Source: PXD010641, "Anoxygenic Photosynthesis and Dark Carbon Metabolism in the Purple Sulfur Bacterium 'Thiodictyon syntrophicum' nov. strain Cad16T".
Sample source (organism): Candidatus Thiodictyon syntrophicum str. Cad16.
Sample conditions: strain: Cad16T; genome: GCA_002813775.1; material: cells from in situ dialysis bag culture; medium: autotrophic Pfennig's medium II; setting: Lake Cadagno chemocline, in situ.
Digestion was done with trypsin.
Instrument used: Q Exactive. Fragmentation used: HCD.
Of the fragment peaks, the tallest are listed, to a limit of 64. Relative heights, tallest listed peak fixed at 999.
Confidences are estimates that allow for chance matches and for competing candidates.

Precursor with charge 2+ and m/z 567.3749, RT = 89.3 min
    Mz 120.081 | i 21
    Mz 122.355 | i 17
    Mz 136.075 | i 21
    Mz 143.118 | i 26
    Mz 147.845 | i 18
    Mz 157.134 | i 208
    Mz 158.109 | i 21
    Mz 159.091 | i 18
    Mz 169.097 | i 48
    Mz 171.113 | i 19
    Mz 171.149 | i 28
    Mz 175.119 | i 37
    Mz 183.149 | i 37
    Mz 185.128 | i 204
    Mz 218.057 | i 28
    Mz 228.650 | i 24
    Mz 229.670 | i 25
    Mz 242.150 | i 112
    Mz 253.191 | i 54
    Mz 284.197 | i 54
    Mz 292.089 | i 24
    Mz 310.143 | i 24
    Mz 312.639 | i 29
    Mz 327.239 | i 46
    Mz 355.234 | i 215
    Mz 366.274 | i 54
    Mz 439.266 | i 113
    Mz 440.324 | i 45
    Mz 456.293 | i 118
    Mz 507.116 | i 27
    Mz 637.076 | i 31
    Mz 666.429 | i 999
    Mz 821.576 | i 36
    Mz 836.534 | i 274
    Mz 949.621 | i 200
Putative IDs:
- AILGLPIPAIR, probability 99%
Molecular formula: C54H96N14O12 | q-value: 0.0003 | Precursor neutral mass: 1132.735 Da | Residues the ladder does not order: A1-I2, P6-I7, P8-I10
Fragment assignments:
  143.118 internal LG-CO
  157.134 a2
  169.097 internal PA
  171.113 internal LG
  175.119 y1
  185.128 b2
  284.197 internal ILG
  327.239 a4
  355.234 b4
  439.266 y4-NH3
  456.293 y4
  666.429 y6
  836.534 y8
  949.621 y9